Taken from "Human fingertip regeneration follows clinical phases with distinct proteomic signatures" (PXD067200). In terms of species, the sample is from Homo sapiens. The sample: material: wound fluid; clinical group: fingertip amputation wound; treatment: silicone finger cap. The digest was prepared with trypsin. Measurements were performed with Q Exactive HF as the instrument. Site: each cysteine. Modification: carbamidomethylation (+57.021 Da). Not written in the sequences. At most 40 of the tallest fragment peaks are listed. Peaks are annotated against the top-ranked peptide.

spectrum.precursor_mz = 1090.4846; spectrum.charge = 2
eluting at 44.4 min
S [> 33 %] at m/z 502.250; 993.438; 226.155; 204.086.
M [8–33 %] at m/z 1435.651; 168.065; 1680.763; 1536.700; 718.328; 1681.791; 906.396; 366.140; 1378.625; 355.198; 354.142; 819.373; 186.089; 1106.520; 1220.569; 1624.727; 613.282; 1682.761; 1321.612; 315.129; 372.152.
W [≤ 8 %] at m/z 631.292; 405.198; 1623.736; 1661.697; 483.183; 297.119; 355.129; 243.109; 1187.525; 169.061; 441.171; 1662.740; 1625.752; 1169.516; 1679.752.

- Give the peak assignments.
  405.198: y3
502.250: y4
631.292: y5
718.328: y6
819.373: y7
906.396: y8
993.438: y9
1106.520: y10
1220.569: y11
1321.612: y12
1378.625: y13
1435.651: y14
1536.700: y15
1623.736: y16
1680.763: y17
186.089: b2
243.109: b3
372.152: b4
1187.525: b13
613.282: y5-H2O
1662.740: y17-H2O
169.061: b2-NH3
354.142: b4-H2O
355.129: b4-NH3
483.183: b5-NH3
1169.516: b13-H2O
1661.697: b18-NH3
226.155: PK internal
297.119: QGE-H2O internal
315.129: QGE internal
355.198: EPK internal
1624.727: y16 iso1

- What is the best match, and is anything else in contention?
  - GQGEQGSTGGTNISSTSEPKEE (prob. 0.99)